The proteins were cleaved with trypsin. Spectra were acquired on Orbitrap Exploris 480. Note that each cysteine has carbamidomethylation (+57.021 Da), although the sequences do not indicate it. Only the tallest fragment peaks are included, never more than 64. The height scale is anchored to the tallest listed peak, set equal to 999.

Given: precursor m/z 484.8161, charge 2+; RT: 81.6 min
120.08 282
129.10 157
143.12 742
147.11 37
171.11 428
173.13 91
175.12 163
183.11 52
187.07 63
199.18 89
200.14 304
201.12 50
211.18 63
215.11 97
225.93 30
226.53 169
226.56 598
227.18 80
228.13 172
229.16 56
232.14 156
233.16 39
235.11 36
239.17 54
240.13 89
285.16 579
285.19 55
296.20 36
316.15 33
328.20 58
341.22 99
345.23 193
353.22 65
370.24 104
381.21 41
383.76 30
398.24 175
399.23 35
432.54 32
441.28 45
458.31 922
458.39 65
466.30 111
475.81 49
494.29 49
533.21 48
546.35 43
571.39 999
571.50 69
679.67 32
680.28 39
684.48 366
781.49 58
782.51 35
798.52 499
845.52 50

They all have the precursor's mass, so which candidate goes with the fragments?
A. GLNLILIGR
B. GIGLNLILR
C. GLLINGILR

A fits best. Looking at matched b and y ions, we get 10 for A, 5 for B and 4 for C.

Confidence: 99%
Identified fragments: 143.12 (a2), 171.11 (b2), 175.12 (y1), 199.18 (int LI-CO), 200.14 (int LN-CO), 215.11 (y2-NH3), 227.18 (int LI), 228.13 (int LN), 232.14 (y2), 285.16 (b3), 328.20 (y3-NH3), 341.22 (int LNL), 345.23 (y3), 370.24 (a4), 381.21 (b4-NH3), 398.24 (b4), 458.31 (y4), 475.81 (p-H2O(2+)), 571.39 (y5), 684.48 (y6), 781.49 (y7-NH3), 798.52 (y7)